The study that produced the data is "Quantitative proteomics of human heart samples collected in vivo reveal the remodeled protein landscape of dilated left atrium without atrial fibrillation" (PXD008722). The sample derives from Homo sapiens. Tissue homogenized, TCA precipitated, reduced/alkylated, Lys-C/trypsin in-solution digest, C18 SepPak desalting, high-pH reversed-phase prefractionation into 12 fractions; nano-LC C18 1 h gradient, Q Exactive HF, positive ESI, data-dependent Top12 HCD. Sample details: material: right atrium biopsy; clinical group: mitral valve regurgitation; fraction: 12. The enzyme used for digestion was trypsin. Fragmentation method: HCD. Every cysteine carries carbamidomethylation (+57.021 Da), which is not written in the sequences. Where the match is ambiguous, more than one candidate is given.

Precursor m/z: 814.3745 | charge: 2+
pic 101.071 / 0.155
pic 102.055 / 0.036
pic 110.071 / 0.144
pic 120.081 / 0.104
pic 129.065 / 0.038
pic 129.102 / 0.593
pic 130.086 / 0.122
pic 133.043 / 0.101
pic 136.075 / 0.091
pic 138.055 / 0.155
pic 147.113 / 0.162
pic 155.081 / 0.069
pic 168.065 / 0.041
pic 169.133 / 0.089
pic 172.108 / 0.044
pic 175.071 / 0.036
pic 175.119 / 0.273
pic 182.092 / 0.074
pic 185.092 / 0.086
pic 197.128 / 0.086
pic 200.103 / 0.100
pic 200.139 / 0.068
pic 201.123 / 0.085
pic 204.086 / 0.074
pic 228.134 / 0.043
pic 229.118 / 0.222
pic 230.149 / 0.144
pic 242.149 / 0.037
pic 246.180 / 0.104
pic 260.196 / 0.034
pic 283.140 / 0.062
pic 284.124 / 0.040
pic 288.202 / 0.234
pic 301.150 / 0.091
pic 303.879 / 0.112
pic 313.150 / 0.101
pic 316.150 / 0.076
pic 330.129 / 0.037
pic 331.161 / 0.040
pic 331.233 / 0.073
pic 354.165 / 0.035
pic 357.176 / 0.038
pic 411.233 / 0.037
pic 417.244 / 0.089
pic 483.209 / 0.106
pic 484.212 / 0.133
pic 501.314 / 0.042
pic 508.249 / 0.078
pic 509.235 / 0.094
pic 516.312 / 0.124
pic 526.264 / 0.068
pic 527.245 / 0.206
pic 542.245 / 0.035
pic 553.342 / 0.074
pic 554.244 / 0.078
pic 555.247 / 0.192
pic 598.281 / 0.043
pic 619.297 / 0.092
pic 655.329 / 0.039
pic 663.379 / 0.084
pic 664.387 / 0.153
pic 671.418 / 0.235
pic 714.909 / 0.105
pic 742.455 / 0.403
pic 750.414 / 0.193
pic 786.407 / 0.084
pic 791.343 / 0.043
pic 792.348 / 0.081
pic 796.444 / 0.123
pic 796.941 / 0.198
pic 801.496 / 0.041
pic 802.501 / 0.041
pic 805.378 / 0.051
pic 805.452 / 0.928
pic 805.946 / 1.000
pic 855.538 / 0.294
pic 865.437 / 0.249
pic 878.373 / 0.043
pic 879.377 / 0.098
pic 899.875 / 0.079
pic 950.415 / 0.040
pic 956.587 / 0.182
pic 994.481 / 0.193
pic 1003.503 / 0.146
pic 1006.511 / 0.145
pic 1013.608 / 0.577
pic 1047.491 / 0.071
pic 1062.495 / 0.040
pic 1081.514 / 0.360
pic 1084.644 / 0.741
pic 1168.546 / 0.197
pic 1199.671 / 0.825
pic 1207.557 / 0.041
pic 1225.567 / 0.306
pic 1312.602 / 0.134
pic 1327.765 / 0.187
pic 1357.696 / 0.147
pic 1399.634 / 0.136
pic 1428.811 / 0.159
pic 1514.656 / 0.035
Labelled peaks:
175.119 y1+ +R
288.202 y2+ +I
417.244 y3+ +E
516.312 y4+ +V
663.379 y5+ +F
750.414 y6+ +S
865.437 y7+ +D
994.481 y8+ +E
1081.514 y9+ +S
1168.546 y10+ +S
1225.567 y11+ +G
1312.602 y12+ +S
1399.634 y13+ +S
1514.656 y14+ +N(deam)
229.118 b2+ +LN(deam)
316.150 b3+ +S
1207.557 y11-H2O+
201.123 a2+
102.055 immonium E
120.081 immonium F
Likeliest peptide: LN(deam)SSGSSEDSFVEIR
How sure: high, 99%
Could also be: none in contention
Modifications: deamidation on N2 | Molecular formula: C67H106N18O29 | Mass error: -1.8 ppm | Bonds covered: 14 of 14 | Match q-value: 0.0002 | Protein match: Optineurin (OPTN, Q96CV9) | Taxon: Homo sapiens